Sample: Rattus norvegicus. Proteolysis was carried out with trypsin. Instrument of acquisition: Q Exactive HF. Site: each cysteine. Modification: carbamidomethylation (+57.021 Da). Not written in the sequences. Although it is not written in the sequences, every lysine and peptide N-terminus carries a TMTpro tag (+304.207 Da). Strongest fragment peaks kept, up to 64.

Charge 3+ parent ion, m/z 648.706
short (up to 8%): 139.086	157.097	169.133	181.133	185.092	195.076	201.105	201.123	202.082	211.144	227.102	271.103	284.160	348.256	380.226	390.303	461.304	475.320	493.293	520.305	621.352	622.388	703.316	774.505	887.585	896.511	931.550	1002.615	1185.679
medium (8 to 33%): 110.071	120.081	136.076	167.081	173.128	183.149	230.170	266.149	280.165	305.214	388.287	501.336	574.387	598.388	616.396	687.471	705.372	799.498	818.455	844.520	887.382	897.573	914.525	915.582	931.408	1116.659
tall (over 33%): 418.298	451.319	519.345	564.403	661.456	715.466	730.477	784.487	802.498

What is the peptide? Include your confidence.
{"LTPVSLSNS(ph)PLK": 0.99}

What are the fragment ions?
int(SL-CO) 173.128
int(PL-CO) 183.149
int(SL) 201.123
int(SN) 202.082
int(PL) 211.144
int(PVS-H2O) 266.149
int(PVS) 284.160
intact tag 305.214
a1 390.303
b1 418.298
y1 451.319
b2-H2O 501.336
b2 519.345
y2 564.403
b3-H2O 598.388
b3 616.396
y3 661.456
a4 687.471
b4 715.466
y4-H3PO4 730.477
a5 774.505
b5-H2O 784.487
b5 802.498
y5-H3PO4 844.520
a6 887.585
b6-H2O 897.573
b6 915.582
y6-H3PO4 931.550
b7 1002.615
b8 1116.659
b9-H3PO4 1185.679